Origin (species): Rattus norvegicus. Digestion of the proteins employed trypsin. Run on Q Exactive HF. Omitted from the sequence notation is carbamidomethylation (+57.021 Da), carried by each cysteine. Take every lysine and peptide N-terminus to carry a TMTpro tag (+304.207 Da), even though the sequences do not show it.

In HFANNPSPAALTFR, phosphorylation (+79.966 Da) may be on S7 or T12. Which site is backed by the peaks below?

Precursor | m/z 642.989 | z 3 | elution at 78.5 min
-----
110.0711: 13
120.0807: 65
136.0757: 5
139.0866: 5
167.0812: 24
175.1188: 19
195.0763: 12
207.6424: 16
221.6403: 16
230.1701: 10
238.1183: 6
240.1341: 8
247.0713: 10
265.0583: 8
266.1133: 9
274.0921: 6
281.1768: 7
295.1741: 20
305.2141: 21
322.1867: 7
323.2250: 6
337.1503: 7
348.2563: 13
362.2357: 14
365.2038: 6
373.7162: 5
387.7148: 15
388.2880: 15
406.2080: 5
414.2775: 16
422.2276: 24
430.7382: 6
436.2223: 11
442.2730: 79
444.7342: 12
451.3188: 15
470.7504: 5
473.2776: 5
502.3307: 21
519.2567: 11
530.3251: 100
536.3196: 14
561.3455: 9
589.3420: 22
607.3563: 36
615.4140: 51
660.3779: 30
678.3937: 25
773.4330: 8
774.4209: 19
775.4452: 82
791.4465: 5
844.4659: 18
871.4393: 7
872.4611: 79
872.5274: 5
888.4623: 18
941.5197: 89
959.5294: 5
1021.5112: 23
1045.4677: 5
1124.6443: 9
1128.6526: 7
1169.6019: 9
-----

S7 accounts for y5 at 607.3563, y6 at 678.3937 and y7 at 775.4452, which T12 cannot do. Localized to S7: HFANNPS[Phospho]PAALTFR.

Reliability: 99%
Fragment matches: {"175.1188": "y1", "322.1867": "y2", "536.3196": "y4", "607.3563": "y5", "678.3937": "y6", "775.4452": "y7", "442.2730": "b1", "221.6403": "b1 2+", "589.3420": "b2", "295.1741": "b2 2+", "660.3779": "b3", "774.4209": "b4", "387.7148": "b4 2+", "888.4623": "b5", "444.7342": "b5 2+", "406.2080": "y3-NH3", "844.4659": "y8-H3PO4", "941.5197": "y9-H3PO4", "1169.6019": "y11-H3PO4", "871.4393": "b5-NH3", "436.2223": "b5-NH3 2+", "414.2775": "a1", "561.3455": "a2", "240.1341": "int PAA", "265.0583": "int PS[Phospho]", "110.0711": "H immonium", "120.0807": "F immonium", "305.2141": "intact tag"}